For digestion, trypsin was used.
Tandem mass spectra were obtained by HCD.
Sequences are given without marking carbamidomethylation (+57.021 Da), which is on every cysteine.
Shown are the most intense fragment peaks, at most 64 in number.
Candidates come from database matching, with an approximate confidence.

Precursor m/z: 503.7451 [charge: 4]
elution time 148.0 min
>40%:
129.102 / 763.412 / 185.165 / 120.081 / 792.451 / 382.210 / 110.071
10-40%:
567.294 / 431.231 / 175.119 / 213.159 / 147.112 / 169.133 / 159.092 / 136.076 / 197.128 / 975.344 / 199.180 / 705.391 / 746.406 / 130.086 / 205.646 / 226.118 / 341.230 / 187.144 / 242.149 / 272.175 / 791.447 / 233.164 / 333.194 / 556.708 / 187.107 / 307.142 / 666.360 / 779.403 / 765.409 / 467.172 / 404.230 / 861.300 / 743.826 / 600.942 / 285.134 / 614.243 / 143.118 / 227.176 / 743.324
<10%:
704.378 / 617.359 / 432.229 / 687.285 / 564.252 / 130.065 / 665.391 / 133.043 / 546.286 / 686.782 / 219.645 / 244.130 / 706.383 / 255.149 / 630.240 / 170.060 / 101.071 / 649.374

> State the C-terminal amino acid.
K (lysine).

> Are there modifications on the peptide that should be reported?
No, nothing to report.

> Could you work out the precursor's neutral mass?
2010.951 Da; that is (m/z − 1.00728) times 4.

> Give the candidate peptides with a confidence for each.
  LVADKLIFHNSCFCCK (prob. 99%)

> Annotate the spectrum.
[(129.102, "y1-H2O"), (185.165, "a2"), (120.081, "immonium F"), (110.071, "immonium H"), (213.159, "b2"), (147.112, "y1"), (975.344, "y7"), (130.086, "y1-NH3"), (556.708, "y8^2+"), (307.142, "y2"), (467.172, "y3"), (861.300, "y6"), (743.826, "y11^2+ isotope"), (614.243, "y4"), (743.324, "y11^2+"), (687.285, "y10^2+ isotope"), (133.043, "immonium C(cam)"), (686.782, "y10^2+"), (630.240, "y9^2+")]